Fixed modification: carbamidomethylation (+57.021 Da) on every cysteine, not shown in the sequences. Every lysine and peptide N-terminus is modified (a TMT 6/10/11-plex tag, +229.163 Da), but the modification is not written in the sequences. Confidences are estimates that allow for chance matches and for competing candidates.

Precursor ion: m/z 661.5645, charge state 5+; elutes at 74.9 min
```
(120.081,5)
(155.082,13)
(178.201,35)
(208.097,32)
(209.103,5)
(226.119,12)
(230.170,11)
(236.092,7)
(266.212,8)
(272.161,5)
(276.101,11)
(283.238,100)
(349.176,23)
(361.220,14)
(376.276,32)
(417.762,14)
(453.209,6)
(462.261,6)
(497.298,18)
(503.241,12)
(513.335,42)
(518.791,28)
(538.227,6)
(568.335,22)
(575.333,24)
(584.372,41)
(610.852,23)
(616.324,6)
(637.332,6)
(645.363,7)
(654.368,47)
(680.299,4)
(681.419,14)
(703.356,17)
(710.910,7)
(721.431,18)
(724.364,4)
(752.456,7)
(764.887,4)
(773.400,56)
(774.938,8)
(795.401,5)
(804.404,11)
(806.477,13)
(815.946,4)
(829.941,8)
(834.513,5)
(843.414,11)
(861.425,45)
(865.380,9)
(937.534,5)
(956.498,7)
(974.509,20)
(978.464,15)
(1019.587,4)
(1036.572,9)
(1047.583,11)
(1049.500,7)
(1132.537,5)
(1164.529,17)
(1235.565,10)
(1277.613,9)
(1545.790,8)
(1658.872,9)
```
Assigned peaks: 376.276 y1; 513.335 y2; 584.372 y3; 721.431 y4; 361.220 y4 2+; 834.513 y5; 417.762 y5 2+; 1036.572 y7; 518.791 y7 2+; 575.333 y8 2+; 610.852 y9 2+; 654.368 y10 2+; 710.910 y11 2+; 774.938 y13 2+; 497.298 b3; 568.335 b4; 681.419 b5; 752.456 b6; 937.534 b8; 1545.790 b14; 773.400 b14 2+; 1658.872 b15; 829.941 b15 2+; 645.363 y10-H2O 2+; 1047.583 b10-H2O; 764.887 b14-NH3 2+; 155.082 internal PG; 209.103 internal HA; 226.119 internal PGA; 272.161 internal ALS; 453.209 internal SDLH; 230.170 cleaved tag
Proposed sequence: VAD[Dehydrated]ALANAAGHLDDLPGALSALSDLHAHK
Reliability: 85%
Modifications: dehydration on D3
Elemental formula: C140[13C]8H237N39[15N]2O44
Calculated monoisotopic mass: 3302.7777 Da
Precursor error: +2.5 ppm
Bond coverage: 18 of 28
Measured neutral mass: 3302.786 Da
Order not fixed by the main ion series: V1-D3, N7-A8, A9-D14, G17-A18, S23-D24

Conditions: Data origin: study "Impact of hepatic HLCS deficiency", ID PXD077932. organism=Mus musculus. Sample details: run type: fraction series; material: liver; genotype: Hlcs floxed; time: 24 h fasted; tmt mix: eGFP-injected control and iCre-injected Hlcs liver knockout; fraction: 6. Peptides were generated by digestion with trypsin. Setup: Orbitrap Fusion Lumos, HCD.